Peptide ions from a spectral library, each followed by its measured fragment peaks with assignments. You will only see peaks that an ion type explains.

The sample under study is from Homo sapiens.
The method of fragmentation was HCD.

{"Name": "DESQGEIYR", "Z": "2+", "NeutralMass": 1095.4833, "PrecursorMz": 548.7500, "mz": [136.077, 158.094, 175.120, 198.089, 216.100, 217.084, 227.068, 245.079, 300.158, 314.101, 321.159, 332.112, 338.185, 434.244, 442.161, 451.271, 562.304, 580.314, 619.329, 620.311, 637.336, 747.382, 748.370, 765.394, 834.417, 835.408, 852.430], "abundance": [5, 4, 20, 4, 10, 70, 2, 50, 2, 7, 8, 5, 28, 2, 2, 25, 1, 13, 3, 1, 100, 4, 17, 22, 3, 4, 51], "ann": ["immonium Y", "y1-NH3", "y1", "SQ-H2O internal", "SQ internal", "a2", "b2-H2O", "b2", "GEI internal", "b3-H2O", "y2-NH3", "b3", "y2", "y3-NH3", "b4-H2O", "y3", "y4-H2O", "y4", "y5-H2O", "y5-NH3", "y5", "y6-H2O", "y6-NH3", "y6", "y7-H2O", "y7-NH3", "y7"]}
ID confidence: 0.90

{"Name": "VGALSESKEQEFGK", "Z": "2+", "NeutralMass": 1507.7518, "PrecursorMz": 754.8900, "mz": [120.082, 129.104, 130.088, 147.114, 157.099, 186.125, 204.136, 228.137, 351.205, 608.310, 737.352, 952.487, 1063.501, 1081.530, 1168.555], "abundance": [6, 42, 12, 16, 61, 9, 56, 100, 70, 16, 37, 49, 14, 38, 78], "ann": ["immonium F", "a2", "y1-NH3", "y1", "b2", "y2-H2O", "y2", "b3", "y3", "y5", "y6", "y8", "y9-H2O", "y9", "y10"]}
ID confidence: 0.99

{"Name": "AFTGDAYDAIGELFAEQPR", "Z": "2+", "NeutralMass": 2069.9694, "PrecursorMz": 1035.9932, "mz": [120.081, 136.076, 159.076, 175.119, 187.071, 191.118, 219.113, 221.128, 235.108, 244.093, 249.123, 255.145, 256.092, 258.109, 272.172, 274.103, 279.097, 300.155, 302.150, 306.145, 320.160, 345.140, 350.134, 357.178, 359.173, 371.193, 382.219, 400.230, 421.172, 465.161, 474.199, 492.209, 511.264, 529.274, 535.253, 545.234, 563.247, 600.310, 708.302, 730.358, 747.379, 823.332, 841.345, 860.463, 894.369, 989.507, 1029.508, 1046.527, 1159.611, 1230.649, 1345.673, 1508.736, 1579.771, 1694.809, 1751.833], "abundance": [10, 3, 3, 8, 2, 23, 19, 3, 3, 7, 3, 11, 3, 4, 21, 23, 3, 3, 3, 3, 4, 11, 12, 2, 2, 5, 3, 23, 13, 2, 17, 8, 3, 8, 4, 9, 6, 18, 2, 2, 23, 3, 3, 24, 3, 11, 2, 100, 36, 37, 43, 31, 15, 6, 7], "ann": ["immonium F", "immonium Y", "TG internal", "y1", "DA internal", "a2", "b2", "FT-CO internal", "AY internal", "GDA internal", "FT internal", "y2-NH3", "TGD-H2O internal", "EQ internal", "y2", "TGD internal", "YD internal", "DAI internal", "b3-H2O", "FTG internal", "b3", "TGDA internal", "DAY internal", "DAIG internal", "b4-H2O", "AIGE internal", "y3-H2O", "y3", "FTGD internal", "DAYD internal", "b5-H2O", "b5", "y4-H2O", "y4", "a6", "b6-H2O", "b6", "y5", "b7-H2O", "y6-NH3", "y6", "b8-H2O", "b8", "y7", "b9-H2O", "y8", "y9-NH3", "y9", "y10", "y11", "y12", "y13", "y14", "y15", "y16"]}
ID confidence: 0.99